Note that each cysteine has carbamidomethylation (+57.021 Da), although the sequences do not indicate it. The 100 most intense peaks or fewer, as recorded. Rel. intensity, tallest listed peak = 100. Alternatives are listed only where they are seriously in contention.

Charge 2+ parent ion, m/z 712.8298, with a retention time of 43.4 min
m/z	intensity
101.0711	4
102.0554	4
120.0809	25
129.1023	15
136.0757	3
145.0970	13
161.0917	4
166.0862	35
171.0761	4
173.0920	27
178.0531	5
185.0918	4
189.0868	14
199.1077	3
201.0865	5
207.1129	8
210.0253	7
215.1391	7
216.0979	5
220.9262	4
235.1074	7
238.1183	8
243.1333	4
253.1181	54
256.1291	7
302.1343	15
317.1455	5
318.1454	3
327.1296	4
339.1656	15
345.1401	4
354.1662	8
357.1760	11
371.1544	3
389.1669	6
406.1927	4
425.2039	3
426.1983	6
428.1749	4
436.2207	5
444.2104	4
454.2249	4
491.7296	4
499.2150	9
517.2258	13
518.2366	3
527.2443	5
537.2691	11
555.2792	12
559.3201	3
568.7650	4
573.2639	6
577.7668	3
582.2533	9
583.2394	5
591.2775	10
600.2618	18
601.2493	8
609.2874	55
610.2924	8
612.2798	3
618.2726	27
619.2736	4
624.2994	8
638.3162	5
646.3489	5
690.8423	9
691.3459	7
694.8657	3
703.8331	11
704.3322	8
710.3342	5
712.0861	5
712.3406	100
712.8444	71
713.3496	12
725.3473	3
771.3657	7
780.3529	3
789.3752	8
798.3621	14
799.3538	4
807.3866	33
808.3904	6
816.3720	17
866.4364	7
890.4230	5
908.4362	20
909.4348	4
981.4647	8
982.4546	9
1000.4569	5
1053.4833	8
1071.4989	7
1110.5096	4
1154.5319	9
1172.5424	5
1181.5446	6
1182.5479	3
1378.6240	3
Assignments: 166.0862 is y1 +F, 253.1181 is y2 +S, 354.1662 is y3 +T, 425.2039 is y4 +A, 609.2874 is y6 +PS, 710.3342 is y7 +T, 807.3866 is y8 +P, 908.4362 is y9 +T, 173.0920 is b2 +TA, 302.1343 is b3 +E, 389.1669 is b4 +S, 517.2258 is b5 +Q, 618.2726 is b6 +T, 816.3720 is b8 +PT, 1000.4569 is b10 +PS, 1071.4989 is b11 +A, 1172.5424 is b12 +T, 235.1074 is y2-H2O, 591.2775 is y6-H2O, 789.3752 is y8-H2O, 890.4230 is y9-H2O, 371.1544 is b4-H2O, 499.2150 is b5-H2O, 600.2618 is b6-H2O, 601.2493 is b6-NH3, 798.3621 is b8-H2O, 799.3538 is b8-NH3, 982.4546 is b10-H2O, 1053.4833 is b11-H2O, 1154.5319 is b12-H2O, 145.0970 is a2, 161.0917 is internal TS-CO, 171.0761 is internal TS-H2O, 185.0918 is internal PS, 189.0868 is internal TS, 199.1077 is internal TP, 201.0865 is internal AE, 216.0979 is internal SQ, 238.1183 is internal PSA-H2O, 256.1291 is internal PSA, 317.1455 is internal SQT, 327.1296 is internal ESQ-H2O, 345.1401 is internal ESQ, 357.1760 is internal TPSA, 444.2104 is internal PSATS, 555.2792 is internal PTPSAT, 101.0711 is Imm-Q, 102.0554 is Imm-E, 120.0809 is Imm-F, 610.2924 is y6 isotope, 619.2736 is b6 isotope, 808.3904 is y8 isotope, 909.4348 is y9 isotope
First choice: TAESQTPTPSATSF
Conf.: firm
Modified residues: none | Theoretical neutral mass: 1423.6467 Da | Precursor mass error: -1.2 ppm | Explained intensity: 58% | Bond coverage: 11 of 13 | Specificity: one end was not made by the enzyme | Residues the ladder does not order: T1-A2, P9-S10

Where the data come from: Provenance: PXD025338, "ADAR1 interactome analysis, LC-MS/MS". The sample was taken from Homo sapiens. Conditions of this sample: strain: HEK-293T; material: cells. Enzyme: trypsin. Fragmentation: HCD; instrument: Q Exactive.